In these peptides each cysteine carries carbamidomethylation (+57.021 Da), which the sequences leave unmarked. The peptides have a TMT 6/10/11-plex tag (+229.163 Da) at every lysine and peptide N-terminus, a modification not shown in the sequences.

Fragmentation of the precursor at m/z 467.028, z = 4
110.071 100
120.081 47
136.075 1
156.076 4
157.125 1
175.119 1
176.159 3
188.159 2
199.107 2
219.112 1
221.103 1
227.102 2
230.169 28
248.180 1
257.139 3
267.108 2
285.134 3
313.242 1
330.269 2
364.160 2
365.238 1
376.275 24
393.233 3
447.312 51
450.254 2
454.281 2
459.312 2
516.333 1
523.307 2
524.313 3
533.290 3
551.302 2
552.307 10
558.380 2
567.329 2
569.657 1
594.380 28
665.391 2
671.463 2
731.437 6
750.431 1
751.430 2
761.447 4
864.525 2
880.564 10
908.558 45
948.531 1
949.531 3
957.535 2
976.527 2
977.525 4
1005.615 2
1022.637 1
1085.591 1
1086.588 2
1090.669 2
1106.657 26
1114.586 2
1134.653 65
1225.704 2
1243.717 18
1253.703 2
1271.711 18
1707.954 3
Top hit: YGTKPEHFAK
Est. probability: 99%
Modifications: only the fixed ones
Explained intensity: 87%
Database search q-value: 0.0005
Protein match: Sterol carrier protein 2 (NEMVEDRAFT_v1g207642, A7S6P2)
Measured neutral mass: 1864.083 Da
Order taken from the database: none
Assignments: 110.07 = imm(H), 1134.65 = b6, 447.31 = y2, 120.08 = imm(F), 908.56 = b4, 594.38 = y3, 230.17 = tag ion, 1106.66 = a6, 376.28 = y1, 1271.71 = b7, 1243.72 = a7, 880.56 = a4, 731.44 = y4, 533.29 = b3-H2O, 393.23 = b1, 257.14 = int(HF-CO), 285.13 = int(HF), 227.10 = int(PE), 450.25 = b2, 364.16 = int(PEH), 267.11 = int(EH), 551.30 = b3, 199.11 = int(PE-CO), 1253.70 = b7-H2O, 459.31 = int(TK), 523.31 = a3, 1005.62 = b5, 957.54 = y6, 136.08 = imm(Y), 219.11 = int(FA), 516.33 = int(GTK), 365.24 = a1

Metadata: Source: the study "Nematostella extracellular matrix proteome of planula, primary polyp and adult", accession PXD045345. Organism(s): Nematostella vectensis. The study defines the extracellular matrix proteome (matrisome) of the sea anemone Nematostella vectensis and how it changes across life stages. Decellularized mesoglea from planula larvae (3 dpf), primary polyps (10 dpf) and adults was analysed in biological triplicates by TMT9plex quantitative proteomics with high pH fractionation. Experimental condition: material: decellularized mesoglea (extracellular matrix). The proteins were cleaved with trypsin. Which instrument? Q Exactive.